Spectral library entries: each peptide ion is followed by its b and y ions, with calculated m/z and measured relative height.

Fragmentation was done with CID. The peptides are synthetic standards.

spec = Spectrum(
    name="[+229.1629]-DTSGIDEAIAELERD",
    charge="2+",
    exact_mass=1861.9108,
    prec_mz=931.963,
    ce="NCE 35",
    MZ=[1573.779,1518.728,1444.737,1417.681,1331.653,1330.649,1273.627,1202.610,1160.543,1131.573,1045.516,1018.489,947.452,916.473,865.444,845.436,818.409,759.868,732.352,709.344,703.382,661.315,637.317,590.298,580.775,533.277,532.273,458.740,446.245,419.188,345.197,290.146],
    intensity=[6,100,3,7,16,7,5,9,11,16,65,18,13,20,75,14,62,10,12,3,12,6,2,8,2,7,16,3,4,2,61,4],
    annotation=["b13","y14","b12","y13","b11","y12","y11","b10","y10","b9","y9","b8","b7","y8","b14 2+","y7","b6","y14 2+","y6","y13 2+","b5","y5","y11 2+","b4","y10 2+","b3","y4","y8 2+","b2","y3","b1","y2"]
)

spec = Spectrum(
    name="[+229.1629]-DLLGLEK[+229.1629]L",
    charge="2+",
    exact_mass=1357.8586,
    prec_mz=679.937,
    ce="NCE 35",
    MZ=[1014.676,901.592,870.513,788.508,741.471,731.486,628.387,618.402,614.389,571.365,489.360,458.281,345.197],
    intensity=[100,15,9,14,4,3,4,6,13,7,14,10,82],
    annotation=["y7","y6","b6","y5","b5","y4","b4","y3","b7 2+","b3","y2","b2","b1"]
)

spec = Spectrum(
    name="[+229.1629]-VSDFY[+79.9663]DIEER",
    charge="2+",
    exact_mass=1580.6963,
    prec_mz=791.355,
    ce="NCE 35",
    MZ=[1407.592,1278.549,1253.472,1166.440,1149.507,1051.413,1036.423,921.396,904.345,678.366,661.315,546.288,531.298,433.204,416.271,329.239,304.162],
    intensity=[22,50,32,10,23,77,100,7,5,10,4,85,85,12,11,22,41],
    annotation=["b9","b8","y9","y8","b7","y7","b6","b5","y6","b4","y5","y4","b3","y3","b2","b1","y2"]
)

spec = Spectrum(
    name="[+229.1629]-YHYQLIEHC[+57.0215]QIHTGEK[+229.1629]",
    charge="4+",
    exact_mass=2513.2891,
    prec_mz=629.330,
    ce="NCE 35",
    MZ=[1176.625,1047.583,1041.589,934.498,926.462,913.530,911.478,857.932,847.448,821.414,801.390,800.446,790.906,737.361,734.364,713.681,708.028,693.356,670.667,669.843,663.387,662.342,657.346,651.659,617.977,601.313,588.816,572.291,565.301,562.340,534.596,530.292,527.607,524.295,521.298,505.318,491.910,489.912,467.753,457.269,446.898,438.566,411.211,401.211,400.727,393.234,376.276,347.868,347.182,332.197,265.650],
    intensity=[7,9,2,7,13,5,5,69,44,20,51,24,58,9,45,22,7,29,47,40,64,44,22,13,47,44,35,15,16,53,24,56,15,24,13,15,11,7,100,4,15,2,82,5,7,7,25,4,5,2,4],
    annotation=["b7","b6","y7","b5","b12 2+","y6","y13 2+","b11 2+","y12 2+","b4","b10 2+","y5","y11 2+","b9 2+","y10 2+","b15 3+","y15 3+","b3","b14 3+","y9 2+","y4","y14 3+","b8 2+","b13 3+","b12 3+","y8 2+","b7 2+","b11 3+","y12 3+","y3","b10 3+","b2","y11 3+","b6 2+","y7 2+","y2","b9 3+","y10 3+","b5 2+","y6 2+","y9 3+","b8 3+","b4 2+","y8 3+","y5 2+","b1","y1","y7 3+","b3 2+","y4 2+","b2 2+"]
)

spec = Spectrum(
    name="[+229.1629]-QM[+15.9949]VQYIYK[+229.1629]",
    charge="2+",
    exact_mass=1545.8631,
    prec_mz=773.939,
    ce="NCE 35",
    MZ=[1189.649,1171.602,1042.613,1008.539,943.545,895.455,815.486,732.391,652.423,604.333,595.328,539.339,521.810,505.264,472.276,376.276,358.229],
    intensity=[34,46,46,50,63,39,53,70,50,37,11,100,2,32,3,90,55],
    annotation=["y7","b7","y6","b6","y5","b5","y4","b4","y3","b3","y7 2+","y2","y6 2+","b2","y5 2+","y1","b1"]
)

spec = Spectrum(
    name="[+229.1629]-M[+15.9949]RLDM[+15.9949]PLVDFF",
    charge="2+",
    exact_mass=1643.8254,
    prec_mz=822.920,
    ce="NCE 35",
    MZ=[1332.685,1268.634,1217.658,1118.590,908.453,884.422,761.418,740.380,737.387,666.846,646.391,634.821,609.333,559.799,533.307,527.250,454.730,313.155],
    intensity=[2,2,4,1,8,16,35,27,11,99,1,100,18,8,1,7,2,3],
    annotation=["b9","y10","b8","b7","b5","y7","b4","b10 2+","y6","b9 2+","b3","y10 2+","b8 2+","b7 2+","b2","y4","b5 2+","y2"]
)